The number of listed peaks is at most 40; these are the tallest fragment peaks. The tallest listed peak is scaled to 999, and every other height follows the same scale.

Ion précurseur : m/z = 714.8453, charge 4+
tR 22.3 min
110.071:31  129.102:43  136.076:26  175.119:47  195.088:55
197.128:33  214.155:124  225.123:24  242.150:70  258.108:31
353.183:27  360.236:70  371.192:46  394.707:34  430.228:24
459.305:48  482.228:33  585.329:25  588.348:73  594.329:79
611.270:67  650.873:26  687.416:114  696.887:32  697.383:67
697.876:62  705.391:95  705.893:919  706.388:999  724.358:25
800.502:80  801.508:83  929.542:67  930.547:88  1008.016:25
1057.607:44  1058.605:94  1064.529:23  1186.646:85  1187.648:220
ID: GHLETIHAYTNDQNLVDNMHSKYR
How sure: toss-up, 60%
Neutral mass: 2855.352 Da
Peak assignments:
  195.088 b_2
  175.119 y_1
  394.707 b_7 2+
  110.071 imm H
  136.076 imm Y
  430.228 b_8 2+
Probable co-eluting peptide: QIEQEIVEVGKR/2 at m/z 714.40, with b_2 242.150, y_3 360.236, b_3 371.192, y_4 459.305, y_5 588.348, y_6 687.416, y_7 800.502, y_8 929.542, y_9 1057.607, y_10 1186.646

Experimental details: Species in the dataset: Cellulophaga lytica and Pseudosulfitobacter pseudonitzschiae. The sample: material: cells from agar colonies; medium: RMAR agar (1.2% agar). Cleaved with trypsin. The instrument was Orbitrap Exploris 480, and the fragmentation method was HCD.